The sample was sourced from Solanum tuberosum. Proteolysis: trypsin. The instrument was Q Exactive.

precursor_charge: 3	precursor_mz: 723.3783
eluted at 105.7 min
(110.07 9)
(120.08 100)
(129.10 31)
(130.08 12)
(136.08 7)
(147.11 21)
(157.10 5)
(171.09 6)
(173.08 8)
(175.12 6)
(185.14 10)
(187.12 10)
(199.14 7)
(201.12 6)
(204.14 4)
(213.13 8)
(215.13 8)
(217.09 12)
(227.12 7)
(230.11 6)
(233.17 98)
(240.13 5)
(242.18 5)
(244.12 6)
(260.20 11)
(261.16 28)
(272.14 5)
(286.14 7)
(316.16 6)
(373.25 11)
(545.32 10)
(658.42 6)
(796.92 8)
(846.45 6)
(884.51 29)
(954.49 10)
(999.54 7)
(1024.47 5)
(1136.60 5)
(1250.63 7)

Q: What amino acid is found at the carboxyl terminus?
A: Lysine (K).

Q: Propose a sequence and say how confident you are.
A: FITDVGATINHDPEIGDLLK
Posterior probability: 0.99

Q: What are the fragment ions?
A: 147.11 -> y1+ +K, 260.20 -> y2+ +L, 658.42 -> y6+, 884.51 -> y8+ +PE, 999.54 -> y9+ +D, 1136.60 -> y10+ +H, 1250.63 -> y11+ +N, 796.92 -> y15++, 846.45 -> y16++ +V, 954.49 -> y18++ +TD, 261.16 -> b2+ +FI, 233.17 -> a2+, 230.11 -> GAT internal, 286.14 -> IGD internal, 110.07 -> imm. H, 120.08 -> imm. F

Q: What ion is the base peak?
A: m/z 120.08 is labelled imm. F, which refers to the immonium ion of phenylalanine.

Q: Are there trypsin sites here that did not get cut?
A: Missed sites: 0.

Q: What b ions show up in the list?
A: b2.

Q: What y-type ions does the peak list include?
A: y1, y2, y6, y8, y9, y10, y11, y15, y16 and y18.